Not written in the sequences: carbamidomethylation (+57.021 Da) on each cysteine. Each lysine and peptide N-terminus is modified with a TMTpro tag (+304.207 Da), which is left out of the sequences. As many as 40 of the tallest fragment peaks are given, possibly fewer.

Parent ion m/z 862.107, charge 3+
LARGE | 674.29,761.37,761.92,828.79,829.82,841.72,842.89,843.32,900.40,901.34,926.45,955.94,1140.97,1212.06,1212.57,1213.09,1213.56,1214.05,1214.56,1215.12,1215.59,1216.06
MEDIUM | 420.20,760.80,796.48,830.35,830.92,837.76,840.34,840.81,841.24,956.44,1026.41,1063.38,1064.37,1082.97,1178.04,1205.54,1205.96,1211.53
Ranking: {"DITYEYKYPEGSPEER": 0.99}
Chemical formula: C104[13C]14H176N22[15N]4O38
Intensity explained: 39%
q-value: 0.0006
Precursor neutral mass: 2583.299 Da
Annotation:
| m/z | ion |
|---|---|
| 420.20 | b1+ |
| 674.29 | y6+ |
| 761.37 | b7++ |
| 829.82 | y11++ |
| 842.89 | b8++ |
| 900.40 | y8+ |
| 901.34 | y8+ isotope |
| 926.45 | b5+ |
| 955.94 | b10++ |
| 1026.41 | y14++ |
| 1063.38 | y9+ |
| 1064.37 | y9+ isotope |
| 1082.97 | y15++ |
| 1140.97 | b14++ |
| 1205.96 | b15++ |

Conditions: Species: Macaca mulatta. Conditions of this sample: run type: fraction series; material: seminal fluid; mixed conditions: pre-THC, moderate THC, heavy THC and post-discontinuation samples plus pooled reference. Digestion enzyme: trypsin. Data acquired on Orbitrap Fusion. Fragment tolerance: 0.5 m/z.